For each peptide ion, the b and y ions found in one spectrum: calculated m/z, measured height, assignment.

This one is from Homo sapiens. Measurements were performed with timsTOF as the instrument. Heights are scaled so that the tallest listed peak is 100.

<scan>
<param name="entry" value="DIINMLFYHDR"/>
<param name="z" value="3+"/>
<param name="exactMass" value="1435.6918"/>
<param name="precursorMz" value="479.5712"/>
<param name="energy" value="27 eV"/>
<ms2>
  <ion m_z="290.146" abundance="52" ann="y2"/>
  <ion m_z="369.172" abundance="24" ann="y5^2+"/>
  <ion m_z="425.714" abundance="32" ann="y6^2+"/>
  <ion m_z="427.205" abundance="77" ann="y3"/>
  <ion m_z="548.256" abundance="100" ann="y8^2+"/>
  <ion m_z="587.286" abundance="37" ann="b5"/>
  <ion m_z="590.268" abundance="83" ann="y4"/>
  <ion m_z="604.798" abundance="12" ann="y9^2+"/>
  <ion m_z="661.340" abundance="62" ann="y10^2+"/>
  <ion m_z="737.337" abundance="77" ann="y5"/>
  <ion m_z="850.421" abundance="39" ann="y6"/>
  <ion m_z="981.461" abundance="39" ann="y7"/>
  <ion m_z="1095.504" abundance="42" ann="y8"/>
</ms2>
</scan>

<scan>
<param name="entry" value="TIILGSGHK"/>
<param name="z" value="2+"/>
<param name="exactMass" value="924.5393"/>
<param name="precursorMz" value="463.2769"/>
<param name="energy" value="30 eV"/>
<ms2>
  <ion m_z="284.172" abundance="34" ann="y2"/>
  <ion m_z="341.193" abundance="24" ann="y3"/>
  <ion m_z="428.225" abundance="35" ann="y4"/>
  <ion m_z="485.247" abundance="61" ann="y5"/>
  <ion m_z="598.331" abundance="44" ann="y6"/>
  <ion m_z="711.415" abundance="100" ann="y7"/>
  <ion m_z="824.499" abundance="60" ann="y8"/>
</ms2>
</scan>

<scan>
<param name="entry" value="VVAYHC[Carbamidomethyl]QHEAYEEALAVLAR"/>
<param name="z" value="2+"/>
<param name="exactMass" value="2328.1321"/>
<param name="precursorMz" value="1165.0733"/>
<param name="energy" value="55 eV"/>
<ms2>
  <ion m_z="359.240" abundance="100" ann="y3"/>
  <ion m_z="433.245" abundance="9" ann="b4"/>
  <ion m_z="458.309" abundance="78" ann="y4"/>
  <ion m_z="570.303" abundance="72" ann="b5"/>
  <ion m_z="713.467" abundance="35" ann="y7"/>
  <ion m_z="730.334" abundance="59" ann="b6"/>
  <ion m_z="842.509" abundance="19" ann="y8"/>
  <ion m_z="858.393" abundance="62" ann="b7"/>
  <ion m_z="995.452" abundance="89" ann="b8"/>
  <ion m_z="1124.494" abundance="53" ann="b9"/>
  <ion m_z="1358.595" abundance="26" ann="b11"/>
</ms2>
</scan>

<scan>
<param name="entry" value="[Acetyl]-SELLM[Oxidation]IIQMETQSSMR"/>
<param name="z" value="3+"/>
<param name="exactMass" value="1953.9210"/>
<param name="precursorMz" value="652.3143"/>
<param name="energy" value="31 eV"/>
<ms2>
  <ion m_z="355.169" abundance="70" ann="y6^2+"/>
  <ion m_z="393.191" abundance="43" ann="y3"/>
  <ion m_z="480.223" abundance="100" ann="y4"/>
  <ion m_z="549.239" abundance="86" ann="y9^2+"/>
  <ion m_z="608.282" abundance="51" ann="y5"/>
  <ion m_z="709.330" abundance="89" ann="y6"/>
  <ion m_z="838.372" abundance="50" ann="y7"/>
  <ion m_z="969.413" abundance="5" ann="y8"/>
  <ion m_z="1097.471" abundance="24" ann="y9"/>
</ms2>
</scan>

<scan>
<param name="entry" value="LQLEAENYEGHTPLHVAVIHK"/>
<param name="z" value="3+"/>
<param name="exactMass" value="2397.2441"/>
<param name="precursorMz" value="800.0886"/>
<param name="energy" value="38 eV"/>
<ms2>
  <ion m_z="242.150" abundance="64" ann="b2"/>
  <ion m_z="355.234" abundance="47" ann="b3"/>
  <ion m_z="397.256" abundance="30" ann="y3"/>
  <ion m_z="402.248" abundance="100" ann="y7^2+"/>
  <ion m_z="484.277" abundance="60" ann="b4"/>
  <ion m_z="555.314" abundance="36" ann="b5"/>
  <ion m_z="557.840" abundance="57" ann="y10^2+"/>
  <ion m_z="626.370" abundance="33" ann="y11^2+"/>
  <ion m_z="654.880" abundance="52" ann="y12^2+"/>
  <ion m_z="666.430" abundance="7" ann="y6"/>
  <ion m_z="684.356" abundance="40" ann="b6"/>
  <ion m_z="719.402" abundance="31" ann="y13^2+"/>
  <ion m_z="741.847" abundance="60" ann="b13^2+"/>
  <ion m_z="803.489" abundance="38" ann="y7"/>
  <ion m_z="866.918" abundance="21" ann="b15^2+"/>
  <ion m_z="922.476" abundance="34" ann="y16^2+"/>
  <ion m_z="951.971" abundance="55" ann="b17^2+"/>
  <ion m_z="957.995" abundance="94" ann="y17^2+"/>
  <ion m_z="1013.625" abundance="26" ann="y9"/>
  <ion m_z="1022.516" abundance="40" ann="y18^2+"/>
  <ion m_z="1058.047" abundance="48" ann="b19^2+"/>
  <ion m_z="1079.058" abundance="72" ann="y19^2+"/>
  <ion m_z="1114.673" abundance="42" ann="y10"/>
  <ion m_z="1126.577" abundance="70" ann="b20^2+"/>
</ms2>
</scan>

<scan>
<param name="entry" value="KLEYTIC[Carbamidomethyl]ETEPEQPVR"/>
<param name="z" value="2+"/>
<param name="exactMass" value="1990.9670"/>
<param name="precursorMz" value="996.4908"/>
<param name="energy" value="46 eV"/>
<ms2>
  <ion m_z="499.299" abundance="54" ann="y4"/>
  <ion m_z="725.394" abundance="39" ann="y6"/>
  <ion m_z="748.424" abundance="27" ann="b6"/>
  <ion m_z="854.437" abundance="100" ann="y7"/>
  <ion m_z="955.484" abundance="41" ann="y8"/>
  <ion m_z="1037.497" abundance="59" ann="b8"/>
  <ion m_z="1267.588" abundance="31" ann="b10"/>
  <ion m_z="1357.642" abundance="11" ann="y11"/>
</ms2>
</scan>

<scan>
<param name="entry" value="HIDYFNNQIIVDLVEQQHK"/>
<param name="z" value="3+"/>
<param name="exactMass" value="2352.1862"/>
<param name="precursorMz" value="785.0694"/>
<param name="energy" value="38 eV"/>
<ms2>
  <ion m_z="366.177" abundance="27" ann="b3"/>
  <ion m_z="384.704" abundance="48" ann="y6^2+"/>
  <ion m_z="395.680" abundance="66" ann="b6^2+"/>
  <ion m_z="412.230" abundance="16" ann="y3"/>
  <ion m_z="441.246" abundance="75" ann="y7^2+"/>
  <ion m_z="452.701" abundance="17" ann="b7^2+"/>
  <ion m_z="516.730" abundance="30" ann="b8^2+"/>
  <ion m_z="529.241" abundance="95" ann="b4"/>
  <ion m_z="540.289" abundance="50" ann="y4"/>
  <ion m_z="548.293" abundance="42" ann="y9^2+"/>
  <ion m_z="573.272" abundance="59" ann="b9^2+"/>
  <ion m_z="661.377" abundance="31" ann="y11^2+"/>
  <ion m_z="669.331" abundance="85" ann="y5"/>
  <ion m_z="676.309" abundance="21" ann="b5"/>
  <ion m_z="736.862" abundance="63" ann="b12^2+"/>
  <ion m_z="768.400" abundance="56" ann="y6"/>
  <ion m_z="782.428" abundance="29" ann="y13^2+"/>
  <ion m_z="790.352" abundance="60" ann="b6"/>
  <ion m_z="839.450" abundance="24" ann="y14^2+"/>
  <ion m_z="881.484" abundance="17" ann="y7"/>
  <ion m_z="904.395" abundance="31" ann="b7"/>
  <ion m_z="996.511" abundance="33" ann="y8"/>
  <ion m_z="1032.453" abundance="26" ann="b8"/>
  <ion m_z="1052.029" abundance="29" ann="y17^2+"/>
  <ion m_z="1095.579" abundance="19" ann="y9"/>
  <ion m_z="1108.571" abundance="100" ann="y18^2+"/>
  <ion m_z="1145.537" abundance="31" ann="b9"/>
  <ion m_z="1208.663" abundance="30" ann="y10"/>
  <ion m_z="1258.621" abundance="31" ann="b10"/>
  <ion m_z="1321.747" abundance="44" ann="y11"/>
</ms2>
</scan>

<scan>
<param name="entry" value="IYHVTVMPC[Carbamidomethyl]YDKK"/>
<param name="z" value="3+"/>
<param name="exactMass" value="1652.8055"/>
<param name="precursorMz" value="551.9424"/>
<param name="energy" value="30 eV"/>
<ms2>
  <ion m_z="414.214" abundance="33" ann="b3"/>
  <ion m_z="614.330" abundance="24" ann="b5"/>
  <ion m_z="689.336" abundance="84" ann="y11^2+"/>
  <ion m_z="713.329" abundance="100" ann="y5"/>
  <ion m_z="713.398" abundance="93" ann="b6"/>
  <ion m_z="810.381" abundance="36" ann="y6"/>
</ms2>
</scan>

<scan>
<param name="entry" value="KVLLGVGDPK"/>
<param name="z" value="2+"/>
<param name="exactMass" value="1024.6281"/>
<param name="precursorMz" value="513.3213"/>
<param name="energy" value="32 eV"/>
<ms2>
  <ion m_z="244.166" abundance="79" ann="y2"/>
  <ion m_z="341.255" abundance="27" ann="b3"/>
  <ion m_z="416.214" abundance="40" ann="y4"/>
  <ion m_z="454.339" abundance="30" ann="b4"/>
  <ion m_z="511.360" abundance="25" ann="b5"/>
  <ion m_z="515.282" abundance="41" ann="y5"/>
  <ion m_z="572.304" abundance="94" ann="y6"/>
  <ion m_z="610.429" abundance="86" ann="b6"/>
  <ion m_z="667.450" abundance="27" ann="b7"/>
  <ion m_z="685.388" abundance="65" ann="y7"/>
  <ion m_z="782.477" abundance="25" ann="b8"/>
  <ion m_z="798.472" abundance="60" ann="y8"/>
  <ion m_z="879.530" abundance="5" ann="b9"/>
  <ion m_z="897.540" abundance="100" ann="y9"/>
</ms2>
</scan>

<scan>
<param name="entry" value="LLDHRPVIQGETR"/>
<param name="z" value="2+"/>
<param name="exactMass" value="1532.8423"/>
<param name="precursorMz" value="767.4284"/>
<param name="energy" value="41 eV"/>
<ms2>
  <ion m_z="479.261" abundance="57" ann="b4"/>
  <ion m_z="635.362" abundance="72" ann="b5"/>
  <ion m_z="831.484" abundance="41" ann="b7"/>
  <ion m_z="899.495" abundance="100" ann="y8"/>
  <ion m_z="1129.648" abundance="29" ann="b10"/>
  <ion m_z="1258.690" abundance="35" ann="b11"/>
</ms2>
</scan>

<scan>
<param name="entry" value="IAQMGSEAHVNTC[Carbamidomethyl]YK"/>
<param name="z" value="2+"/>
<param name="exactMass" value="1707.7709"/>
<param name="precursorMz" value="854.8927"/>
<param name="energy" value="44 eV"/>
<ms2>
  <ion m_z="470.207" abundance="100" ann="y3"/>
  <ion m_z="571.254" abundance="81" ann="y4"/>
  <ion m_z="588.281" abundance="60" ann="b6"/>
  <ion m_z="784.366" abundance="76" ann="y6"/>
  <ion m_z="992.462" abundance="60" ann="y8"/>
  <ion m_z="1121.504" abundance="22" ann="y9"/>
  <ion m_z="1208.536" abundance="10" ann="y10"/>
  <ion m_z="1265.558" abundance="47" ann="y11"/>
  <ion m_z="1396.598" abundance="34" ann="y12"/>
</ms2>
</scan>

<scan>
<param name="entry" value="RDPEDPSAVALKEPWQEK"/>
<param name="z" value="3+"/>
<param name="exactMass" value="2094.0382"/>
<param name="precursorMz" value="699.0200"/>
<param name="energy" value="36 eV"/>
<ms2>
  <ion m_z="307.132" abundance="76" ann="b5^2+"/>
  <ion m_z="404.214" abundance="46" ann="y3"/>
  <ion m_z="434.693" abundance="93" ann="b8^2+"/>
  <ion m_z="484.228" abundance="100" ann="b9^2+"/>
  <ion m_z="498.231" abundance="55" ann="b4"/>
  <ion m_z="519.746" abundance="79" ann="b10^2+"/>
  <ion m_z="590.293" abundance="34" ann="y4"/>
  <ion m_z="613.258" abundance="46" ann="b5"/>
  <ion m_z="687.346" abundance="29" ann="y5"/>
  <ion m_z="704.857" abundance="53" ann="b13^2+"/>
  <ion m_z="816.389" abundance="41" ann="y6"/>
  <ion m_z="868.380" abundance="49" ann="b8"/>
  <ion m_z="912.462" abundance="49" ann="y16^2+"/>
  <ion m_z="944.484" abundance="17" ann="y7"/>
  <ion m_z="967.448" abundance="9" ann="b9"/>
  <ion m_z="1057.568" abundance="29" ann="y8"/>
  <ion m_z="1408.707" abundance="16" ann="b13"/>
</ms2>
</scan>

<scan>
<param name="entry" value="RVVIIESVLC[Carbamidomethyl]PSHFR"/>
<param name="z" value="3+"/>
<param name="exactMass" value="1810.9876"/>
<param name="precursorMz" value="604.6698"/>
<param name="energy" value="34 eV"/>
<ms2>
  <ion m_z="322.169" abundance="36" ann="y5^2+"/>
  <ion m_z="322.187" abundance="27" ann="y2"/>
  <ion m_z="355.245" abundance="24" ann="b3"/>
  <ion m_z="402.185" abundance="5" ann="y6^2+"/>
  <ion m_z="459.246" abundance="43" ann="y3"/>
  <ion m_z="468.329" abundance="72" ann="b4"/>
  <ion m_z="546.278" abundance="43" ann="y4"/>
  <ion m_z="581.413" abundance="36" ann="b5"/>
  <ion m_z="643.331" abundance="94" ann="y5"/>
  <ion m_z="710.456" abundance="50" ann="b6"/>
  <ion m_z="729.382" abundance="15" ann="y12^2+"/>
  <ion m_z="797.488" abundance="26" ann="b7"/>
  <ion m_z="803.362" abundance="100" ann="y6"/>
  <ion m_z="896.556" abundance="42" ann="b8"/>
  <ion m_z="916.446" abundance="32" ann="y7"/>
  <ion m_z="1009.640" abundance="22" ann="b9"/>
  <ion m_z="1102.546" abundance="12" ann="y9"/>
</ms2>
</scan>

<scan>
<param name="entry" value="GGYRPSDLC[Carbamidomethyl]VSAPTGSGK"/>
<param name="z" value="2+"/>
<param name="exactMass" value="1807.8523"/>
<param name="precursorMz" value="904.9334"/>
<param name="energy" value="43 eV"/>
<ms2>
  <ion m_z="291.166" abundance="69" ann="y3"/>
  <ion m_z="348.188" abundance="100" ann="y4"/>
  <ion m_z="434.215" abundance="9" ann="b4"/>
  <ion m_z="449.235" abundance="50" ann="y5"/>
  <ion m_z="546.288" abundance="50" ann="y6"/>
  <ion m_z="617.325" abundance="45" ann="y7"/>
  <ion m_z="704.357" abundance="73" ann="y8"/>
  <ion m_z="733.326" abundance="53" ann="b7"/>
  <ion m_z="803.426" abundance="77" ann="y9"/>
  <ion m_z="846.410" abundance="31" ann="b8"/>
  <ion m_z="1105.510" abundance="72" ann="b10"/>
  <ion m_z="1192.542" abundance="41" ann="b11"/>
  <ion m_z="1263.579" abundance="28" ann="b12"/>
</ms2>
</scan>